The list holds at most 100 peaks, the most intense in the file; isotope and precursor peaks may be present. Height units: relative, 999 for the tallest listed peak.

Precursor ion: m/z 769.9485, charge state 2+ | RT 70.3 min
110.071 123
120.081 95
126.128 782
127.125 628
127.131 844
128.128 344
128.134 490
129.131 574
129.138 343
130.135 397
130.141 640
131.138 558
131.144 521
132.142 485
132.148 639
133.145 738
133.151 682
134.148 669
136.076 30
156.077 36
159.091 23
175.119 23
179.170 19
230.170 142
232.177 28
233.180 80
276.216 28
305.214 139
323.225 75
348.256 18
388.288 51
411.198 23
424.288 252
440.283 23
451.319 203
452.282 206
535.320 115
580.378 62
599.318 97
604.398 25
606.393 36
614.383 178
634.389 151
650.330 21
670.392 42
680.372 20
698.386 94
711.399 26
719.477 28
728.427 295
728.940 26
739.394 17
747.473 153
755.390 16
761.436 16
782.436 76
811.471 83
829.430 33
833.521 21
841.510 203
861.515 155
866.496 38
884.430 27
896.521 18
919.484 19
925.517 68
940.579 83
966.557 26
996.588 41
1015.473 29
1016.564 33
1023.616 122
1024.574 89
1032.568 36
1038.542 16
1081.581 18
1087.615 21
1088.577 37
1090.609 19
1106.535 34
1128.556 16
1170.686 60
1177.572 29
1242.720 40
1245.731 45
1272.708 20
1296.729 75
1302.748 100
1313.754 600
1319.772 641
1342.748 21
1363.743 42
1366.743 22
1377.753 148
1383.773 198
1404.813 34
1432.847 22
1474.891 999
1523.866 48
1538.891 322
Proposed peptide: [+304.2071]-FM[+15.9949]VLNYK[+304.2071], 99%
Elemental formula: C60[13C]14H117N11[15N]4O17S
Monoisotopic mass: 1537.8824 Da
Precursor mass error: +0.1 ppm
Bonds covered: 6 of 6
Residues the ladder does not order: none
Assigned peaks:
ion	m/z
imm. F	120.081
reporter ion	126.128
reporter ion	127.125
reporter ion	127.131
reporter ion	128.128
reporter ion	128.134
reporter ion	129.131
reporter ion	129.138
reporter ion	130.135
reporter ion	130.141
reporter ion	131.138
reporter ion	131.144
reporter ion	132.142
reporter ion	132.148
reporter ion	133.145
reporter ion	133.151
reporter ion	134.148
imm. Y	136.076
whole tag	305.214
a1+	424.288
y1+	451.319
b1+	452.282
b2-CH4SO+	535.320
b2+	599.318
y2+	614.383
b3-CH4SO+	634.389
a3+	670.392
b3-H2O+	680.372
b3+	698.386
y3-NH3+	711.399
y3+	728.427
b4-CH4SO+	747.473
precursor-NH3++	761.436
b4+	811.471
y4+	841.510
b5-CH4SO+	861.515
b5+	925.517
y5+	940.579
y6-CH4SO+	1023.616
b6-CH4SO+	1024.574
y6+	1087.615
b6+	1088.577
precursor+	1538.891

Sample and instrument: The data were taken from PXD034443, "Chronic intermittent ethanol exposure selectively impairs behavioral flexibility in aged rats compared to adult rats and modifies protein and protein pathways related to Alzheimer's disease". Sample: Rattus norvegicus. Experimental condition: material: hippocampus; time: young adult (8 weeks old at start); tmt mix: ethanol gavage and water gavage rats; fraction: 20. Proteolysis: trypsin. What were the spectra measured on? Q Exactive HF.